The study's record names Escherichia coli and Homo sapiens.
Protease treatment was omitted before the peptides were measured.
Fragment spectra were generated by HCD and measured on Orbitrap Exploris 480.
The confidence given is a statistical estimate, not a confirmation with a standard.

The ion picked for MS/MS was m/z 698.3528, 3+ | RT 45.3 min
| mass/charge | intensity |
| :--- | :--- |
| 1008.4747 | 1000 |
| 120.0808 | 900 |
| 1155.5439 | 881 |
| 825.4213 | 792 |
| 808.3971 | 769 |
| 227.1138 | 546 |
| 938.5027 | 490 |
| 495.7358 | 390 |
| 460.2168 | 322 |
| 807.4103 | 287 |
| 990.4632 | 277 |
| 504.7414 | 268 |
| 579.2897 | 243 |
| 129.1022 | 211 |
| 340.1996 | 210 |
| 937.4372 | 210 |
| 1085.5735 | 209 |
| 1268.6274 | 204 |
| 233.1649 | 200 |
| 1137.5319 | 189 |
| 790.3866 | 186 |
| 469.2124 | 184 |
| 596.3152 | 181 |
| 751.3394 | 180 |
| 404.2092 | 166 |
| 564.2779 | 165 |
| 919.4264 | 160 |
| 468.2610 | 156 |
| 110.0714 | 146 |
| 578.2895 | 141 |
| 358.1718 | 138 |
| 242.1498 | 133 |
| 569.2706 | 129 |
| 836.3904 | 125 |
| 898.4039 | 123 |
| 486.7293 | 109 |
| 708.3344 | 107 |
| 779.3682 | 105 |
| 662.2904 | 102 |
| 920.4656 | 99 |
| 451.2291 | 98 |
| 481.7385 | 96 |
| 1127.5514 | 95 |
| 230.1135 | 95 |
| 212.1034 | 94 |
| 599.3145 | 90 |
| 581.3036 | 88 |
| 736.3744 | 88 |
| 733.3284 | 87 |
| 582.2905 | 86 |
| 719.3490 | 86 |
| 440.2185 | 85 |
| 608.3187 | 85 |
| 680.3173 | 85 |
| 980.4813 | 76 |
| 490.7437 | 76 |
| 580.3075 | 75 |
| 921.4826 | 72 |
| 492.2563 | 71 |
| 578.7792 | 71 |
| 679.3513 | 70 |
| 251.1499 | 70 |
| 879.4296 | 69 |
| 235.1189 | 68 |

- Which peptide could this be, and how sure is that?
  [+42.0106]-SKPHSEAGTAFIQTQQLHA
Confidence in the match: 85%
Competing matches: SK[+42.0106]PHSEAGTAFIQTQQLHA, probability 15%
These differ only in where the modification sits.

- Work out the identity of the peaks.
  1008.4747 [b10] | 120.0808 [Imm-F] | 1155.5439 [b11] | 825.4213 [y7] | 808.3971 [y7-NH3] | 227.1138 [y2] | 938.5027 [y8] | 495.7358 [b10-H2O^2+] | 460.2168 [b9-H2O^2+] | 807.4103 [y7-H2O] | 990.4632 [b10-H2O] | 504.7414 [b10^2+] | 579.2897 [b5] | 340.1996 [y3] | 937.4372 [b9] | 1085.5735 [y9] | 1268.6274 [b12] | 1137.5319 [b11-H2O] | 596.3152 [y5] | 404.2092 [y7-H2O^2+] | 919.4264 [b9-H2O] | 468.2610 [y4] | 110.0714 [Imm-H] | 358.1718 [int QTQ] | 242.1498 [int IQ] | 569.2706 [b11-H2O^2+] | 836.3904 [b8] | 708.3344 [b6] | 779.3682 [b7] | 451.2291 [y4-NH3] | 1127.5514 [a11] | 230.1135 [int QT] | 212.1034 [int QT-H2O] | 980.4813 [a10] | 921.4826 [y8-NH3] | 492.2563 [b4] | 679.3513 [y6-H2O] | 251.1499 [int LH] | 235.1189 [int PH]